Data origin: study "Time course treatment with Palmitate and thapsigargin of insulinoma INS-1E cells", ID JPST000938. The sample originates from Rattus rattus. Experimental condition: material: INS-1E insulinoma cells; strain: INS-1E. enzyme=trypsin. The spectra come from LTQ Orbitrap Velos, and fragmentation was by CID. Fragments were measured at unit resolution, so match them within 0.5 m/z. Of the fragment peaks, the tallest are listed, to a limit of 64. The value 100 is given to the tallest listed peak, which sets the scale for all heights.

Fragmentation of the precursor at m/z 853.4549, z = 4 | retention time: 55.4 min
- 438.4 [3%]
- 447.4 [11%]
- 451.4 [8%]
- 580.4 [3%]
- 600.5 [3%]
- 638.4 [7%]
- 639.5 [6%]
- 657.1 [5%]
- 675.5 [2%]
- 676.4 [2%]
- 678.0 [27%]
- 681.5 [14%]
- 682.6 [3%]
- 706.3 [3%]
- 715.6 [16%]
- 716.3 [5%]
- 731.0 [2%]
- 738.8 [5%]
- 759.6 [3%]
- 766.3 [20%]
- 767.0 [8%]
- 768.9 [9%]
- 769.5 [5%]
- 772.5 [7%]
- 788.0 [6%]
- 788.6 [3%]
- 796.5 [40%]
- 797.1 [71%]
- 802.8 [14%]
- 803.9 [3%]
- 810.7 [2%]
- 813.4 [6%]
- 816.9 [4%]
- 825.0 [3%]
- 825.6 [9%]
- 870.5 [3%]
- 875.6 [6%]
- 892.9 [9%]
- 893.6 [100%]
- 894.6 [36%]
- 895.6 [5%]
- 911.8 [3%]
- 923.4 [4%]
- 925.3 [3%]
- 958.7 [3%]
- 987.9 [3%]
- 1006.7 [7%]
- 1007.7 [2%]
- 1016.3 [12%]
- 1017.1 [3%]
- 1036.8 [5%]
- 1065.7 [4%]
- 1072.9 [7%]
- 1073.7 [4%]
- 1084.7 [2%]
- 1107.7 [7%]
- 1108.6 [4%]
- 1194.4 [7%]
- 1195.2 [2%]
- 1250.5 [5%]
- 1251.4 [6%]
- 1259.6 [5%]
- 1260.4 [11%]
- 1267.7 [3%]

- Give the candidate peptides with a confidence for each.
  - [iTRAQ8plex]-AFDEK[iTRAQ8plex]LFTFHADIC[Carbamidomethyl]TLPDTEK[iTRAQ8plex] [0.99]

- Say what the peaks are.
  y1	451.4
y2	580.4
y3	681.5
y4	796.5
y5	893.6
y5++	447.4
y6	1006.7
y7	1107.7
y8	1267.7
b3	638.4
b5++	600.5
b11++	958.7
b12++	1016.3
b12+++	678.0
b13+++	715.6
b14+++	768.9
b15+++	802.8
y3 isotope	682.6
y5 isotope	894.6
y6 isotope	1007.7
y7 isotope	1108.6

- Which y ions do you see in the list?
  y1, y2, y3, y4, y5, y6, y7 and y8.

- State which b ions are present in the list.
  b3, b5, b11, b12, b13, b14 and b15.